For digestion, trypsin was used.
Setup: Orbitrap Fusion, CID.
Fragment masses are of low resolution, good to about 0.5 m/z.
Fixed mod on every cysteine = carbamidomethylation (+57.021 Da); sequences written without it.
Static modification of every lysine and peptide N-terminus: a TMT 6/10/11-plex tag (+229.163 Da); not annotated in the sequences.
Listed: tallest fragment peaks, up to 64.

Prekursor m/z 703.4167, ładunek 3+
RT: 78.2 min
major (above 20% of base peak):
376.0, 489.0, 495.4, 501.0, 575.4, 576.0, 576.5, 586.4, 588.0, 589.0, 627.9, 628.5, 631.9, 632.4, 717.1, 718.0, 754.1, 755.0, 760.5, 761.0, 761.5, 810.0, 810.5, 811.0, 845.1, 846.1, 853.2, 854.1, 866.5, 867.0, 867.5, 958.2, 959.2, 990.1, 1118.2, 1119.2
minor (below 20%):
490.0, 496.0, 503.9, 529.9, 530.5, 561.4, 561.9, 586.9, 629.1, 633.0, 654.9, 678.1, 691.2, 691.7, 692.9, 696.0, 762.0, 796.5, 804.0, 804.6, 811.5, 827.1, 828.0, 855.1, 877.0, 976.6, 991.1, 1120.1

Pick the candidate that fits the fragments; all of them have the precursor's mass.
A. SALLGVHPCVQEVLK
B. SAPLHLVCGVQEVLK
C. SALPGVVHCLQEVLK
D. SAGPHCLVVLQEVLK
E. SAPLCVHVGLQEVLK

C fits best. A count of matched b and y ions gives 12 for A, 11 for B, 22 for C, 12 for D and 12 for E.

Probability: 99%
Identified fragments: 376.0 -> y1, 489.0 -> y2, 490.0 -> y2 13C, 495.4 -> b8(2+), 501.0 -> b3, 575.4 -> b9(2+), 588.0 -> y3, 589.0 -> y3 13C, 627.9 -> y8(2+), 631.9 -> b10(2+), 696.0 -> b11(2+), 717.1 -> y4, 718.0 -> y4 13C, 754.1 -> b6, 755.0 -> b6 13C, 760.5 -> b12(2+), 804.6 -> y12(2+), 810.0 -> b13(2+), 845.1 -> y5, 846.1 -> y5 13C, 853.2 -> b7, 854.1 -> b7 13C, 867.0 -> b14(2+), 958.2 -> y6, 959.2 -> y6 13C, 990.1 -> b8, 991.1 -> b8 13C, 1118.2 -> y7, 1119.2 -> y7 13C